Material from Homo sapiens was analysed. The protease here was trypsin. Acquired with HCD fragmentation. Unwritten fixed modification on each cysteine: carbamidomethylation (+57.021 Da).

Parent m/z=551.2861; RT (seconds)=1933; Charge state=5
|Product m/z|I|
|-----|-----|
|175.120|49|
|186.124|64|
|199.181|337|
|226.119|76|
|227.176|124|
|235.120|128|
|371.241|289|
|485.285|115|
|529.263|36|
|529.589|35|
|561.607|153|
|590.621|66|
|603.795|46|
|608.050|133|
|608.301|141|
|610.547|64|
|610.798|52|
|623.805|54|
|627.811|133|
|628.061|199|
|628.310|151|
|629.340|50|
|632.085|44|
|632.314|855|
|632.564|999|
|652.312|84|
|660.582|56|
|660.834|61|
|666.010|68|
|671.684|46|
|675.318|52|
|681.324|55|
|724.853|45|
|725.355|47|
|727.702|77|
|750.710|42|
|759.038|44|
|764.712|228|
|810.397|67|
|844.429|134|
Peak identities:
ion	m/z
a2	199.181
y3	371.241
y20^3+	764.712
y8	844.429
b2	227.176
y4	485.285
b19^3+	727.702
b17^3+	666.010
y21^3+	810.397
y3^2+	186.124
y6	629.340
y1	175.120
Potential peptides:
#1 LLPHSEYSRPNRVPFN[Deamidated]SQGSNPVR: 55%
#2 LLPHSEYSRPN[Deamidated]RVPFNSQGSNPVR: 35%
From protein: WD repeat-containing protein 20 (WDR20, Q8TBZ3)
Protein's organism: Homo sapiens
Precursor neutral mass: 2751.394 Da